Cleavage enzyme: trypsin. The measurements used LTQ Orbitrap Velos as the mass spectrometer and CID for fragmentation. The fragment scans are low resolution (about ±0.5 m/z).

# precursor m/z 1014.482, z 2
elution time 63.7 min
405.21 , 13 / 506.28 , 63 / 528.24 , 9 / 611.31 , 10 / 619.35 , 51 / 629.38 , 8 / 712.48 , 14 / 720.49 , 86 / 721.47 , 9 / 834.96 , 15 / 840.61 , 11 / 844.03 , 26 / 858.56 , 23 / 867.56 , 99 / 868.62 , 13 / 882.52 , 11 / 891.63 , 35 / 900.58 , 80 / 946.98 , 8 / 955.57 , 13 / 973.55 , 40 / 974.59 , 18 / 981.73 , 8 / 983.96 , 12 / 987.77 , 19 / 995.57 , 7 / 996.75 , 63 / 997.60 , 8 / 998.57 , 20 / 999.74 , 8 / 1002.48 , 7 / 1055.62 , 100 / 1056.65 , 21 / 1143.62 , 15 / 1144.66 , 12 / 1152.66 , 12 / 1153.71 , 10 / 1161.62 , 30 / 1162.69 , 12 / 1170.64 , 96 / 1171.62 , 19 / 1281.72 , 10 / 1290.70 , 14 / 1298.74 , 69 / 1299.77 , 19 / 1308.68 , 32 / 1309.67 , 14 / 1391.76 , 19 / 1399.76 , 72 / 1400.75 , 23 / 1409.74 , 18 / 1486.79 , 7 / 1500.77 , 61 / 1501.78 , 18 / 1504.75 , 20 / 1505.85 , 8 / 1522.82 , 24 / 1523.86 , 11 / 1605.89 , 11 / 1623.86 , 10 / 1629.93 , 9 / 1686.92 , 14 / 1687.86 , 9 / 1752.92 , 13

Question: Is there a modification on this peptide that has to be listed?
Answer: No modification to report.

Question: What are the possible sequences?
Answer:
1. IDIGETTQDGMFTLTETR - 0.99

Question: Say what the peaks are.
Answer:
- y3, 405.21
- y4, 506.28
- b5 or y9++, 528.24
- b6-H2O, 611.31
- y5, 619.35
- b6, 629.38
- b7-H2O, 712.48
- y6, 720.49
- y6 M+1, 721.47
- y15-H2O++, 834.96
- b8-H2O, 840.61
- y15++, 844.03
- b8, 858.56
- y7, 867.56
- y7 M+1, 868.62
- y16-H2O++, 891.63
- y16++, 900.58
- b9-H2O, 955.57
- b9, 973.55
- b9 M+1, 974.59
- y8-NH3, 981.73
- y8, 998.57
- y8 M+1, 999.74
- a10, 1002.48
- y9, 1055.62
- y9 M+1, 1056.65
- b11-H2O, 1143.62
- b11-H2O M+1, 1144.66
- y10-H2O, 1152.66
- y10-H2O M+1, 1153.71
- b11, 1161.62
- b11 M+1, 1162.69
- y10, 1170.64
- y10 M+1, 1171.62
- y11-NH3, 1281.72
- b12-H2O, 1290.70
- y11, 1298.74
- y11 M+1, 1299.77
- b12, 1308.68
- b12 M+1, 1309.67
- b13-H2O, 1391.76
- y12, 1399.76
- y12 M+1, 1400.75
- b13, 1409.74
- y13, 1500.77
- y13 M+1, 1501.78
- b14-H2O, 1504.75
- b14-H2O M+1, 1505.85
- b14, 1522.82
- b14 M+1, 1523.86
- b15-H2O, 1605.89
- b15, 1623.86
- y14, 1629.93
- y15, 1686.92
- y15 M+1, 1687.86
- b16, 1752.92

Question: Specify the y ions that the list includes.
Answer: y3, y4, y5, y6, y7, y8, y9, y10, y11, y12, y13, y14, y15 and y16.

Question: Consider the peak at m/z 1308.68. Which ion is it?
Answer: The peak at m/z 1308.68 is assigned to b12, which represents the first 12 residues (IDIGETTQDGMF), charge 1+.